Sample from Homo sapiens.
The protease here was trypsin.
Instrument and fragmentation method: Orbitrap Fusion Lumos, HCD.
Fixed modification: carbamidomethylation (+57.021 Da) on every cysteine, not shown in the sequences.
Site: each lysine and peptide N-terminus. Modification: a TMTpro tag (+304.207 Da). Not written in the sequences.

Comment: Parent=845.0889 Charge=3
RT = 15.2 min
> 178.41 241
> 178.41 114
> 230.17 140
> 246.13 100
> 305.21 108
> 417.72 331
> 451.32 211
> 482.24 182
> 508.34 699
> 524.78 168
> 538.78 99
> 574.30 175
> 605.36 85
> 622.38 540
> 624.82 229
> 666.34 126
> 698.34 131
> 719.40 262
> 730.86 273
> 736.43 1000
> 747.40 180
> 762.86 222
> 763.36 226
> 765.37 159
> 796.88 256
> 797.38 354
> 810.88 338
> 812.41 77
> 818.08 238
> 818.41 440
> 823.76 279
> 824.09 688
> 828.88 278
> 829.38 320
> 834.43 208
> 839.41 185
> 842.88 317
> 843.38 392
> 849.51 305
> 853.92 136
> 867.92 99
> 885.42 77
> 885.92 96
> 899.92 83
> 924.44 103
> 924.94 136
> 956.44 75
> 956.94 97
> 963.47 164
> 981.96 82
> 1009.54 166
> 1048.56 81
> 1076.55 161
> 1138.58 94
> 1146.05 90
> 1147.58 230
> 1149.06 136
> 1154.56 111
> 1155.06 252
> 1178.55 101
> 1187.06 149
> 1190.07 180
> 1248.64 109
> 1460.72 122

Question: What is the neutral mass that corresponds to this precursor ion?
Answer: 2532.245 Da, i.e. (m/z − 1.00728) × 3.

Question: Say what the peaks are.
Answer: {"451.32": "y1 +K", "508.34": "y2 +G", "622.38": "y3 +N", "736.43": "y4 +N", "849.51": "y5 +I", "1009.54": "y6 +C", "1138.58": "y7 +E", "719.40": "b3 +ERE", "834.43": "b4 +D", "417.72": "b4++", "963.47": "b5 +E", "482.24": "b5++", "1076.55": "b6 +I", "538.78": "b6++", "1147.58": "b7 +A", "574.30": "b7++", "1248.64": "b8 +T", "624.82": "b8++", "698.34": "b9++ +M(+15.99)", "762.86": "b10++ +E", "842.88": "b11++ +C", "956.44": "b13++ +IN", "605.36": "y3-NH3", "1460.72": "b10-CH4SO", "1048.56": "a6", "823.76": "prec-CH4SO+++", "839.41": "prec-NH3+++", "305.21": "whole tag", "763.36": "b10++ 13C", "824.09": "prec-CH4SO+++ 13C", "843.38": "b11++ 13C", "956.94": "b13++ 13C"}

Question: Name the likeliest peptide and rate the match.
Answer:
1) EREDEIATM(+15.99)ECINNGK	secure

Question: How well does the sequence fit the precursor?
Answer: Expected m/z 845.0888; deviation +0.1 ppm.